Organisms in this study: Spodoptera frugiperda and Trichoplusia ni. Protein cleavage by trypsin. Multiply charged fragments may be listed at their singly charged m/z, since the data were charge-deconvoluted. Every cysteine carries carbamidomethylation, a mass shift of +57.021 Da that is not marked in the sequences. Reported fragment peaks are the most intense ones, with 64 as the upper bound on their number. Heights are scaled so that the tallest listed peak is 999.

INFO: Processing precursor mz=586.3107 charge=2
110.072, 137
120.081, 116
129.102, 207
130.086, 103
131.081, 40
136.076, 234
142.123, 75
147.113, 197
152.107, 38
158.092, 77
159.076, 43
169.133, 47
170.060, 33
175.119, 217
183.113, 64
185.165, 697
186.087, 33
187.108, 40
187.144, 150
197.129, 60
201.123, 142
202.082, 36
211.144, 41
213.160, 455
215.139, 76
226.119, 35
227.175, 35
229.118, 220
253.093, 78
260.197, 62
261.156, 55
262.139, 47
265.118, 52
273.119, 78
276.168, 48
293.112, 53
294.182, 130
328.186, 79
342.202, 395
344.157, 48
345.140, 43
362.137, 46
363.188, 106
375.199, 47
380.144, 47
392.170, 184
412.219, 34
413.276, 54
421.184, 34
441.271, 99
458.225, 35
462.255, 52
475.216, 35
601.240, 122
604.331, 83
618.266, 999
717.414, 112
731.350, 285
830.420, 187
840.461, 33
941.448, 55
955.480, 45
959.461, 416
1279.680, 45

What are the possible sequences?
{"LVEVIPEGCR": "99%"}

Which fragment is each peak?
y1-NH3	158.092
y1	175.119
a2	185.165
int VE-CO	201.123
int IP	211.144
b2	213.160
int VE	229.118
int VEV	328.186
b3	342.202
y3	392.170
a4	413.276
b4	441.271
y5-NH3	601.240
y5	618.266
y6	731.350
y7	830.420
y8-H2O	941.448
y8	959.461

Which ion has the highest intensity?
For m/z 618.266, the assignment is y5: the last 5 residues (PEGCR), charge 1+.

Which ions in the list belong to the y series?
y1, y3, y5, y6, y7 and y8.

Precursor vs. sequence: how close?
The calculated value is m/z 586.3106, and the resulting error is +0.1 ppm.

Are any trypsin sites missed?
None present.